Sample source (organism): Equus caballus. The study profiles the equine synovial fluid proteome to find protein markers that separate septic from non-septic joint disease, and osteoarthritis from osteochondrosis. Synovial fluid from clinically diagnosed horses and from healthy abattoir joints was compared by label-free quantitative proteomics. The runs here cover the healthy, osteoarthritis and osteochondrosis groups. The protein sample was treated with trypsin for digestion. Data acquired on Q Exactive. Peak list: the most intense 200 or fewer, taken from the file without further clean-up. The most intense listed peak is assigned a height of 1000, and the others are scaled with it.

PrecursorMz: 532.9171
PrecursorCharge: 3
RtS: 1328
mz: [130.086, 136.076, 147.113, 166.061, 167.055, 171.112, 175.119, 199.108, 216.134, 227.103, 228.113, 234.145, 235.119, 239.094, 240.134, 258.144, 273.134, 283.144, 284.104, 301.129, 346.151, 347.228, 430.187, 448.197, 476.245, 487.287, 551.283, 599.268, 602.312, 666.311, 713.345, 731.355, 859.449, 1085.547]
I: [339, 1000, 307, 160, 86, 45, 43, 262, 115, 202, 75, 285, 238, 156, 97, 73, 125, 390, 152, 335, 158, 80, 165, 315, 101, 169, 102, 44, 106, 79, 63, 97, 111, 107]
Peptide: FYHPEKEDGM[Oxidation]LSK
Conf.: high
Modifications: oxidation on M10
Calculated monoisotopic mass: 1595.7290 Da
Mass error: +0.3 ppm
Bond coverage: 6 of 12
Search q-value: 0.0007
Protein: Complement C3 (C3, A0A9L0RG95)
Location: 1565-1577
Order taken from the database: F1-H3, P4-E7, G9-M10
Ions assigned:
y1-NH3 130.086
immonium Y 136.076
y1 147.113
int. PE-CO 199.108
y2-H2O 216.134
int. PE 227.103
y2 234.145
int. HP 235.119
int. EK-H2O 240.134
int. EK 258.144
int. YH-CO 273.134
a2 283.144
int. YH 301.129
y3 347.228
b3-H2O 430.187
b3 448.197
y5-CH4SO 487.287
y5 551.283
int. PEKED 599.268
y6-CH4SO 602.312
y6 666.311
y7-CH4SO 731.355
y8-CH4SO 859.449
y10-CH4SO 1085.547